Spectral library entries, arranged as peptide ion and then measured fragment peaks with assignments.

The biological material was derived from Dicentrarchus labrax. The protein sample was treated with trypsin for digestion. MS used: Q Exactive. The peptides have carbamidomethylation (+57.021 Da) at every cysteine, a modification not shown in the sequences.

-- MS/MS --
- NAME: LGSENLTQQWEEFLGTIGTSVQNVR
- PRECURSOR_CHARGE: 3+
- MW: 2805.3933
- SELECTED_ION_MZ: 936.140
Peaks
197.13  6;
200.14  7;
201.12  6;
215.14  7;
216.10  13;
227.18  6;
228.13  9;
242.15  10;
243.13  9;
254.15  11;
259.09  9;
288.20  6;
311.17  16 "int(NLT-H2O)";
329.18  24 "int(NLT)";
385.22  7;
402.25  13;
419.23  6 "int(FLGT)";
439.23  6;
442.27  7;
501.23  5 "b(5)";
501.32  30;
516.29  14 "y(4)";
520.27  6;
570.32  5;
586.28  6;
614.31  7 "b(6)";
614.40  32;
615.36  13 "y(5)";
673.29  10;
683.33  9;
685.44  54;
702.39  27 "y(6)";
708.33  8;
749.34  6;
803.44  20 "y(7)";
814.41  7;
814.48  77;
842.45  13 "y(8)-H2O";
843.43  8;
844.42  6;
860.46  100 "y(8)";
895.93  6;
927.56  62;
954.45  6 "b(9)-NH3";
961.50  6;
971.48  11 "b(9)";
973.54  20 "y(9)";
1025.53  6;
1040.65  5;
1074.59  7 "y(10)";
1075.58  7;
1076.53  5;
1113.60  15 "y(11)-H2O";
1131.61  40 "y(11)";
1154.69  6;
1157.56  7 "b(10)";
1158.56  7 "b(10) M+1";
1194.64  6;
1244.70  5 "y(12)";
1286.60  8 "b(11)";
1415.64  12 "b(12)";
1416.65  13 "b(12) M+1";
1472.69  5;
1562.71  7 "b(13)"
Assignment confidence: 0.95

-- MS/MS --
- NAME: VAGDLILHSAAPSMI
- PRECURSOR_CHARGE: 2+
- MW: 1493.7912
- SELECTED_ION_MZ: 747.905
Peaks
104.05  76 "imm M";
110.07  38 "imm H";
120.08  16;
129.10  22;
130.09  9;
132.10  18 "y(1)";
136.08  20;
143.12  44 "a(2)";
147.11  17;
157.10  17 "int(PS-CO)";
159.09  11;
167.08  36 "int(PS-H2O)";
171.11  38 "b(2)";
185.09  37 "int(PS)";
191.08  9 "int(SM-CO)";
197.13  12;
201.12  9;
212.10  17;
215.14  19;
219.08  17 "int(SM)";
226.12  12;
238.12  9;
243.13  10;
244.09  9 "int(AGD)";
247.11  12;
263.14  53 "y(2)";
283.11  19;
298.12  30 "int(PSM-H2O)";
300.15  9;
302.08  9;
311.11  26;
316.13  22 "int(PSM)";
343.16  13 "b(4)";
346.18  20;
350.17  11 "y(3)";
357.18  14 "int(AGDL)";
367.17  19 "int(HSAA)";
410.17  35;
447.23  59 "y(4)";
456.25  12 "b(5)";
470.26  13;
480.26  22;
485.31  47;
569.33  14 "b(6)";
593.34  11;
607.32  10;
671.39  9;
672.37  11;
720.40  14;
807.43  9;
819.47  28 "b(8)";
835.43  13;
878.47  21;
888.49  12 "b(9)-H2O";
906.50  21 "b(9)";
949.51  22;
959.53  27 "b(10)-H2O";
970.41  15;
977.54  32 "b(10)";
1048.58  100 "b(11)";
1083.59  16;
1177.62  11;
1214.65  18 "b(13)-H2O";
1232.66  13 "b(13)"
Assignment confidence: 0.99